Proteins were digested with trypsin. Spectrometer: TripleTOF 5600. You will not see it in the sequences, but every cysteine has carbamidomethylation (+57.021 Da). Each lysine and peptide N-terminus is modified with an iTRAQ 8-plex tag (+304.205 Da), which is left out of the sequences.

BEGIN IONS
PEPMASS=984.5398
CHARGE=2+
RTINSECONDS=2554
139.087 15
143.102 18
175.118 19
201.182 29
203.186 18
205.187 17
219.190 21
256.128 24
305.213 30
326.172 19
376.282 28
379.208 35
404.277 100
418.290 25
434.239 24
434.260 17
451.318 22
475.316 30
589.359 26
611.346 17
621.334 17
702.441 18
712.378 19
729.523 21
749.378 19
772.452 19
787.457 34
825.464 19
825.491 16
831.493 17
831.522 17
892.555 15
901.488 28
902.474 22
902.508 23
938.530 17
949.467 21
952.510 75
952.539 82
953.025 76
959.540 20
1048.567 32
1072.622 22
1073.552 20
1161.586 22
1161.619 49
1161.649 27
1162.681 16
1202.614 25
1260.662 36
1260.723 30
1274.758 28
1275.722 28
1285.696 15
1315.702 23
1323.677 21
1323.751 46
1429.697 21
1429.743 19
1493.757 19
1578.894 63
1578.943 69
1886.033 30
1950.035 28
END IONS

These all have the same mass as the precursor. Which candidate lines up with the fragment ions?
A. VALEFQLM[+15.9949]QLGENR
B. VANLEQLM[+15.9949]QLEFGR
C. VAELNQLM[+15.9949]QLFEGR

Select B (VANLEQLM[+15.9949]QLEFGR). Count of matched b and y ions: 4 for A, 11 for B and 8 for C.

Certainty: near certain
Assignments:
175.118: y1+
305.213: tag ion
376.282: a1+
379.208: y3+
404.277: b1+
475.316: b2+
589.359: b3+
621.334: y5+
702.441: b4+
831.493: b5+
959.540: b6+
1072.622: b7+
1202.614: y10-CH4SO+
1315.702: y11-CH4SO+
1429.743: y12-CH4SO+
1493.757: y12+